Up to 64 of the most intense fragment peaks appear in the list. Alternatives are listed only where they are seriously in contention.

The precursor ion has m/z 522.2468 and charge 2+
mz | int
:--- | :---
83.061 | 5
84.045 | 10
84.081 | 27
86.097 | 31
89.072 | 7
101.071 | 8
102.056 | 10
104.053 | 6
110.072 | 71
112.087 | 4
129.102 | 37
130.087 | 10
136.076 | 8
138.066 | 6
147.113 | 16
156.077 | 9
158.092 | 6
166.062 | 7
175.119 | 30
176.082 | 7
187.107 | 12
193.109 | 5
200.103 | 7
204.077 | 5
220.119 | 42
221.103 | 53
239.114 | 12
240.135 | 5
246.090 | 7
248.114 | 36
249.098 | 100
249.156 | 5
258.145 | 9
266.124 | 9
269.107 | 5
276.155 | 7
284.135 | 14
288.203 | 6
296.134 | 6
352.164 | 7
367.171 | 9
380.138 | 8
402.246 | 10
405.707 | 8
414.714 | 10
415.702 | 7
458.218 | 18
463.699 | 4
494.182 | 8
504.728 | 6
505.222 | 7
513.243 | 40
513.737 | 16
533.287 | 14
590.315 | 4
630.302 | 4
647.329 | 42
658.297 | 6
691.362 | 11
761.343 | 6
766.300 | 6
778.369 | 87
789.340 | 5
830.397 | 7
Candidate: QHMNMNLR - secure
PTMs: none
Chemical formula: C41H70N16O12S2
Cleavages seen: 7 of 7
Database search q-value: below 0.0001
Protein: Glutathione S-transferase domain protein (MXAN_0874, Q1DDY8)
Protein's organism: Myxococcus xanthus
Precursor neutral mass: 1042.479 Da
Order not shown by the fragments: none
What each peak is: 249.098 -> b2-NH3 | 778.369 -> y6 | 110.072 -> imm H | 647.329 -> y5 | 513.243 -> precursor-H2O 2+ | 248.114 -> b2-H2O | 86.097 -> imm L/I | 175.119 -> y1 | 458.218 -> y7 2+ | 513.737 -> precursor-NH3 2+ | 533.287 -> y4 | 84.045 -> imm Q-NH3 | 402.246 -> y3 | 266.124 -> b2 | 494.182 -> b4-NH3 | 380.138 -> b3-NH3 | 101.071 -> a1 | 246.090 -> internal-MN | 761.343 -> y6-NH3 | 104.053 -> imm M | 158.092 -> y1-NH3 | 288.203 -> y2 | 269.107 -> internal-HM | 630.302 -> y5-NH3 | 112.087 -> imm R-NH3

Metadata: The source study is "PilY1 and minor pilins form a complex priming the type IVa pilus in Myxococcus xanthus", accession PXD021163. Source organism: Myxococcus xanthus DK 1622. Conditions of this sample: strain: DK1622 derivative. The protease used was trypsin. MS/MS acquired on Q Exactive.